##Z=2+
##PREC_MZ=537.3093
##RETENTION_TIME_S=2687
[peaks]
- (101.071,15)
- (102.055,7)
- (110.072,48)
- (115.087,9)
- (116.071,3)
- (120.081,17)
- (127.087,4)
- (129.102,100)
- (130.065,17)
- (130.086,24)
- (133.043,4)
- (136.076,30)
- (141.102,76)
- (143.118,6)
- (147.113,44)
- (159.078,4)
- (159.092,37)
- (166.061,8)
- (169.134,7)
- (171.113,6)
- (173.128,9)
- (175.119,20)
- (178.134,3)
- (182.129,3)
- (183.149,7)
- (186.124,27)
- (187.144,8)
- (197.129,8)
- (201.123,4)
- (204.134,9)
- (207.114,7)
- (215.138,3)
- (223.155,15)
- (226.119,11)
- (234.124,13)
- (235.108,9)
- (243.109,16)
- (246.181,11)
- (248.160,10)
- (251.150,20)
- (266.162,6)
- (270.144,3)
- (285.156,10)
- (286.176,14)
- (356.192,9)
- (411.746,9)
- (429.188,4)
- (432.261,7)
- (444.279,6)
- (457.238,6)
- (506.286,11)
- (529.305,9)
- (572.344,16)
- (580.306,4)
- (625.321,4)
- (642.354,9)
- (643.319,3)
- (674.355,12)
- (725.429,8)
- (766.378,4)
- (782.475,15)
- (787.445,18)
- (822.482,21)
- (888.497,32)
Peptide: K(cam)TINQWVK
Certainty: tentative, 45%
Next best: (cam)-KTINQWVK, tentative, 40%
Protein match: Leukocyte elastase inhibitor (SERPINB1, P30740) | Location: 130-137 | Observed mass: 1072.604 Da
Ion assignments (first sequence):
101.071  imm(Q)
129.102  y1-H2O
130.086  y1-NH3
147.113  y1
159.092  imm(W)
246.181  y2
270.144  b2-NH3
356.192  int. INQ
429.188  int. NQW
432.261  y3
457.238  int. TINQ
642.354  b5
674.355  y5
787.445  y6
888.497  y7

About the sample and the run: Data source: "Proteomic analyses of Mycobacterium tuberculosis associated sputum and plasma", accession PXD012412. Species listed for the study: Mycobacterium tuberculosis and Homo sapiens. Conditions of this sample: extract: FASP tryptic digest. Cleavage enzyme: trypsin. Fragmentation was carried out by HCD, with Q Exactive as the instrument.